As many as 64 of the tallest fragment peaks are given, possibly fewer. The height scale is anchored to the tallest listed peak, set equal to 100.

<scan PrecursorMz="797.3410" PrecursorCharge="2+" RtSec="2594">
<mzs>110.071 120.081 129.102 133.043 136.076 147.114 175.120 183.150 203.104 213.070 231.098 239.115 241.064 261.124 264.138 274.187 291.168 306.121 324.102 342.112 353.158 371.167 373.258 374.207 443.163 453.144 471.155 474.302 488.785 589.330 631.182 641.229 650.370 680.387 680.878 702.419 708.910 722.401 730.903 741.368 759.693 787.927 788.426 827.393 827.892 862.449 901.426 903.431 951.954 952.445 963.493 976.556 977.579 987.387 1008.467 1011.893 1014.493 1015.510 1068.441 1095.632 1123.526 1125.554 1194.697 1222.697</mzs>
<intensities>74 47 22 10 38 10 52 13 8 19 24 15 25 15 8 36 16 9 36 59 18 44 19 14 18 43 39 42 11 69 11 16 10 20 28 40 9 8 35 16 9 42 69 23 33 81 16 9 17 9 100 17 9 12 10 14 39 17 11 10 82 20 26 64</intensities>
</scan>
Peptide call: C(+39.99)PTEC(+57.02)TC(+57.02)LDTVVR - 75% / something unlisted - 25%
Neutral mass: 1592.667 Da
Assignments: 175.120 -> y1 +R | 274.187 -> y2 +V | 373.258 -> y3 +V | 474.302 -> y4 +T | 589.330 -> y5 +D | 702.419 -> y6 +L | 862.449 -> y7 +C(+57.02) | 963.493 -> y8 +T | 1123.526 -> y9 +C(+57.02) | 241.064 -> b2 +C(+39.99)P | 342.112 -> b3 +T | 471.155 -> b4 +E | 631.182 -> b5 +C(+57.02) | 324.102 -> b3-H2O | 453.144 -> b4-H2O | 213.070 -> a2 | 443.163 -> a4 | 203.104 -> TE-CO internal | 231.098 -> TE internal | 133.043 -> imm C(cam)

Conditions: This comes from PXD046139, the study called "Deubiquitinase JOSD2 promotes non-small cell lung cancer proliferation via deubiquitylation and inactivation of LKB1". Biological source: Homo sapiens. Conditions of this sample: material: cell lysate affinity pull-down. Enzymatic digestion was performed using trypsin. Fragmentation: HCD; instrument: Q Exactive Plus.